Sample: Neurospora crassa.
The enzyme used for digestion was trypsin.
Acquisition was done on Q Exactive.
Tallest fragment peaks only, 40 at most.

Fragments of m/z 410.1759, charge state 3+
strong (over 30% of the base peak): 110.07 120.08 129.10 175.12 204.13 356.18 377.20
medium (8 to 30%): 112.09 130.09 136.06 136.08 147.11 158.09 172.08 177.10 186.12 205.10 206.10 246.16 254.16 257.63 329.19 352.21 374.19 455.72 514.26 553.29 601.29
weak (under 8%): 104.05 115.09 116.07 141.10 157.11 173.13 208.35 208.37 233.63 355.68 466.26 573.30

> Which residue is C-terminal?
That is arginine (R).

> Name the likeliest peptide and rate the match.
RPM[Oxidation]S[Phospho]FHMAR [99%]

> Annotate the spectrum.
104.05 M immonium
110.07 H immonium
112.09 R-NH3 immonium
120.08 F immonium
157.11 y(1)-H2O
158.09 y(1)-NH3
175.12 y(1)
246.16 y(2)
254.16 b(2)
257.63 y(4)++
377.20 y(3)
514.26 y(4)

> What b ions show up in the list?
b2.